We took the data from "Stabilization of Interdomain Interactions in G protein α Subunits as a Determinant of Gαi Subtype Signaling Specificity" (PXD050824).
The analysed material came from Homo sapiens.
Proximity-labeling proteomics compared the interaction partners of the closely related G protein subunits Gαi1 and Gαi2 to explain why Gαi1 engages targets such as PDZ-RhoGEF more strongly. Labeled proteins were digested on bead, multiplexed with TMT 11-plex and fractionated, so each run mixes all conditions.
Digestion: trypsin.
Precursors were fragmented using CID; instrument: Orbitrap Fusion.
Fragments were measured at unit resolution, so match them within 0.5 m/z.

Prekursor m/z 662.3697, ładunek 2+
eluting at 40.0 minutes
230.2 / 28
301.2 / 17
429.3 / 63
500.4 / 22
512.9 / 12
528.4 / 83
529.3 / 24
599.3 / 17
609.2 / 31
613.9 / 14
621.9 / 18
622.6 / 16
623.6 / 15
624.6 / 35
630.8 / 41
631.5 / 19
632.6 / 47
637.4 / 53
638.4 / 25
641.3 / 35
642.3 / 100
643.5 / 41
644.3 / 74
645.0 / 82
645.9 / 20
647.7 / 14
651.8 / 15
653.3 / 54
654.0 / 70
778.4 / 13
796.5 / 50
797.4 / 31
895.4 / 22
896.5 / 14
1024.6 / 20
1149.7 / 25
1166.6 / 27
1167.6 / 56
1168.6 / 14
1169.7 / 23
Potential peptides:
  [TMT6plex]-AQVHPSSVNR (fairly high)
Molecular formula: C53[13C]4H95N18[15N]O17 | Monoisotopic mass: 1322.7258 Da | Mass error: -0.7 ppm | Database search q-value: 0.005 | Species: Homo sapiens | Order taken from the database: H4-N9
Interpreted peaks:
b1: 301.2
b2: 429.3
a3: 500.4
b3: 528.4
b3 isotope: 529.3
a4: 637.4
precursor-H2O++: 653.3
y7-H2O: 778.4
y7: 796.5
y7 isotope: 797.4
y8: 895.4
y8 isotope: 896.5
b9: 1149.7